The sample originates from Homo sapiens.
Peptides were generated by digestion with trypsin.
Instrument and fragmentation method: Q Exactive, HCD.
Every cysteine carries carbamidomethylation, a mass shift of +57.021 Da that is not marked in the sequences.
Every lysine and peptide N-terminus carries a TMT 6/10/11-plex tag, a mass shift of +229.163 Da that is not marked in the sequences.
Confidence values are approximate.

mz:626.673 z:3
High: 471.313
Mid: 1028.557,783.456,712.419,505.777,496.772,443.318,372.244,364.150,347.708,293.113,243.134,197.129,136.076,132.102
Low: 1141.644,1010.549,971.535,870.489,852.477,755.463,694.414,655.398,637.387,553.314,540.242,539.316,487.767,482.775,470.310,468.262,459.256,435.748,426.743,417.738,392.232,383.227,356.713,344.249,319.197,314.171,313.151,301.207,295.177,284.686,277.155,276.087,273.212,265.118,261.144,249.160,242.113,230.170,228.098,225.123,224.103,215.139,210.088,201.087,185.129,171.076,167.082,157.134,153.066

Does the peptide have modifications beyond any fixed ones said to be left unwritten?
Modifications to report: none.

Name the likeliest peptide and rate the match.
AAVPSGASTGIYEALEL
Confidence: very strong, 99%

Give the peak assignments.
132.102: y1, 136.076: Imm-Y, 157.134: AL-28 internal, 185.129: AL internal, 197.129: VP internal, 201.087: EA internal, 224.103: PSG-18 internal, 230.170: whole tag, 242.113: PSG internal, 243.134: y2-18, 249.160: IY-28 internal, 261.144: y2, 265.118: YE-28 internal, 273.212: a1, 277.155: IY internal, 293.113: YE internal, 301.207: b1, 313.151: PSGA internal, 314.171: EAL internal, 344.249: a2, 364.150: YEA internal, 372.244: b2, 443.318: a3, 471.313: b3, 637.387: b5-18, 655.398: b5, 694.414: b6-18, 712.419: b6, 755.463: a7, 783.456: b7, 852.477: b8-18, 870.489: b8, 971.535: b9, 1010.549: b10-18, 1028.557: b10, 1141.644: b11

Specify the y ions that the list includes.
y1 and y2.

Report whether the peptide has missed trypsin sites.
It has none.

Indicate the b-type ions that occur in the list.
b1, b2, b3, b5, b6, b7, b8, b9, b10 and b11.